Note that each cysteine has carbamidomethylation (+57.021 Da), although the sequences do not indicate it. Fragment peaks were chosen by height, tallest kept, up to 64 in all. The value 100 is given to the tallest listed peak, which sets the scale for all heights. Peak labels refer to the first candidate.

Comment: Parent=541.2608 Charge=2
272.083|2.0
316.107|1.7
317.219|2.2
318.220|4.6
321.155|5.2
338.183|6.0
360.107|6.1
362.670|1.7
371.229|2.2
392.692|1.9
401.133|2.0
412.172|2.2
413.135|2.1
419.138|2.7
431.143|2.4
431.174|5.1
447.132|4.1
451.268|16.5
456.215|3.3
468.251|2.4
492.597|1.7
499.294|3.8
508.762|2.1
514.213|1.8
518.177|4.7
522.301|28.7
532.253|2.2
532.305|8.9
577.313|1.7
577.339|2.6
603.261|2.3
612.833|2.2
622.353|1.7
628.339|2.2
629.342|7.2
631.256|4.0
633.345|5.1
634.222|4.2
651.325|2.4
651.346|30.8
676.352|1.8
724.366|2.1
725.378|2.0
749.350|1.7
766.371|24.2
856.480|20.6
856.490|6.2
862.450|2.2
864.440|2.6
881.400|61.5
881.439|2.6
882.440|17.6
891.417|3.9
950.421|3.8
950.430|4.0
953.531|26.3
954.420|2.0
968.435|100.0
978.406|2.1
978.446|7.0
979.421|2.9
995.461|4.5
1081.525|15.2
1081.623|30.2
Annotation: 338.18 [y(2) +YR] | 451.27 [y(3) +L] | 522.30 [y(4) +A] | 651.35 [y(5) +E] | 766.37 [y(6) +D] | 881.40 [y(7) +D] | 968.44 [y(8) +S] | 431.17 [b(4)] | 631.26 [b(6) +EA] | 321.16 [y(2)-NH3] | 633.35 [y(5)-H2O] | 749.35 [y(6)-NH3] | 950.42 [y(8)-H2O] | 603.26 [a(6)] | 532.25 [precursor-H2O++] | 431.14 [internal-DDEA]
Assignment: ISDDEALYR (near certain)
Mods: none
Precursor mass error: -1.6 ppm
Measured neutral mass: 1080.507 Da
Cleavage: one end was not made by the enzyme

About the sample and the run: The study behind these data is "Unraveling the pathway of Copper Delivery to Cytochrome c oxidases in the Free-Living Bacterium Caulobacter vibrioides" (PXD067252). Derived from Caulobacter vibrioides NA1000. Sample conditions: strain: NA1000; material: whole cells. Peptides were produced with trypsin as the protease. Measurements were performed with timsTOF Pro as the instrument.